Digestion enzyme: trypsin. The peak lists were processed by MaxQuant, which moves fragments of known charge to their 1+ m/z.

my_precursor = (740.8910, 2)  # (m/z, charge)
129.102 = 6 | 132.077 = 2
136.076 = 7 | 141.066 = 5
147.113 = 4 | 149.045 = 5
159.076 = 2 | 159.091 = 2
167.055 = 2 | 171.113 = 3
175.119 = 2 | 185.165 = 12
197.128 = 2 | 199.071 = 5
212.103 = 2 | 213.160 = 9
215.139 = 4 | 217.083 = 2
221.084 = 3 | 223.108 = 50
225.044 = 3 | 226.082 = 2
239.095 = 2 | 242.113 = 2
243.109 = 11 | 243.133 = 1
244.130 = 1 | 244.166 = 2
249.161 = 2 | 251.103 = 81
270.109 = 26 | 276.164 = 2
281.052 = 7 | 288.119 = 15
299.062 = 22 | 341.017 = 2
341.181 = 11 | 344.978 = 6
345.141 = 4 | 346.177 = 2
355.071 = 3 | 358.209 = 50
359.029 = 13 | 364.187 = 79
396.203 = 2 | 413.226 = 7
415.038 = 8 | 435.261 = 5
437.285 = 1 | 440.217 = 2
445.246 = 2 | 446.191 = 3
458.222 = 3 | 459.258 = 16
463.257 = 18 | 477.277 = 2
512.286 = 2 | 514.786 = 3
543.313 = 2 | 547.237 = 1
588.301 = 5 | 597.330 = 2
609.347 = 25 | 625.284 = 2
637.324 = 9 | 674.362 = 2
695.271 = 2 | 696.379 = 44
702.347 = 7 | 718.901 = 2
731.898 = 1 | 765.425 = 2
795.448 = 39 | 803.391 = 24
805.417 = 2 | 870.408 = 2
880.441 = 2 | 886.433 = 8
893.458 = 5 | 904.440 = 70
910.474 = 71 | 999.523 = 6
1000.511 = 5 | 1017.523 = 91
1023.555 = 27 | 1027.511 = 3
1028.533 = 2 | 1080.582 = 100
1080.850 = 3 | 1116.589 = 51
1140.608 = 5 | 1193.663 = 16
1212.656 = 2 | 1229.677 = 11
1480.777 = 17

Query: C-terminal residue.
R, that is, arginine.

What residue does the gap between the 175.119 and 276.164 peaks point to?
Taking the difference yields 101.045, in agreement with threonine (T), residue mass 101.048.

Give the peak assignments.
175.12 y1, 276.16 y2, 413.23 y3, 609.35 y5, 696.38 y6, 795.45 y7, 910.47 y8, 1023.56 y9, 1080.58 y10, 1193.66 y11, 597.33 y11 2+, 159.08 b2, 288.12 b3, 458.22 b5, 396.20 y3-NH3, 141.07 b2-H2O, 270.11 b3-H2O, 440.22 b5-H2O, 1480.78 parent

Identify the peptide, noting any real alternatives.
- ASELGLDVSPVHTR, near certain, 99%
Probable second peptide in the scan: SYLVITTNETPNK/2 at m/z 740.39, with 147.11 y1, 251.10 b2, 358.21 y3, 364.19 b3, 459.26 y4, 463.26 b4, 588.30 y5, 803.39 y7, 904.44 y8, 1017.52 y9, 1116.59 y10, 1229.68 y11